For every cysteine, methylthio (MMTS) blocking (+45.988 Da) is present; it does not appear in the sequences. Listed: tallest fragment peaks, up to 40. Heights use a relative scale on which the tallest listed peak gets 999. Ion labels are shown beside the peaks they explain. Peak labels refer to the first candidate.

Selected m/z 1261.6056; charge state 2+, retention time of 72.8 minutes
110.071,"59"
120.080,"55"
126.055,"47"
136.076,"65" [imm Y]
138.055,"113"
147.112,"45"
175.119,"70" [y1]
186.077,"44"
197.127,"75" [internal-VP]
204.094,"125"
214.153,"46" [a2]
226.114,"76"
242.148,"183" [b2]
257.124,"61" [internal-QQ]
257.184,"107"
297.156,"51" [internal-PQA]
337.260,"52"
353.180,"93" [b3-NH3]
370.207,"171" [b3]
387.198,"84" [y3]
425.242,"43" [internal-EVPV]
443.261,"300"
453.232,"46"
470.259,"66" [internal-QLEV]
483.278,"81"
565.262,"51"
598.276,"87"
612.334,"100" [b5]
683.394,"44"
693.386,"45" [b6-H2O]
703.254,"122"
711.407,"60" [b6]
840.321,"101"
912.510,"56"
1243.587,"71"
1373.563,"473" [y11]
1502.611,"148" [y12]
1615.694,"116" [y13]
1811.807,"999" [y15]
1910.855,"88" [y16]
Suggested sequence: LQQLEVPVLEPQACSQYYPDR (prob. 0.90)
Theoretical neutral mass: 2521.1981 Da
Precursor error: -0.6 ppm
Matched intensity: 64%
Backbone bonds with an ion: 9 of 20
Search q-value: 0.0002
Order taken from the database: L1-Q2, L4-E5, P7-V8, P11-Y18, P19-D20

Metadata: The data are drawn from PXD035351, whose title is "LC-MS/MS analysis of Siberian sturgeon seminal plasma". Organism: Acipenser baerii. Proteomic characterisation of seminal plasma from mature male Siberian sturgeon after hormone-induced spermiation, combining gel-free LC-MS/MS with 2DE and blue native/SDS-PAGE. There are no experimental groups; six males were sampled and each sample was acquired over several MS1 scan ranges. The sample: material: seminal plasma; treatment: LH-RH injection. Digestion enzyme: trypsin. What were the spectra measured on? Orbitrap Exploris 480.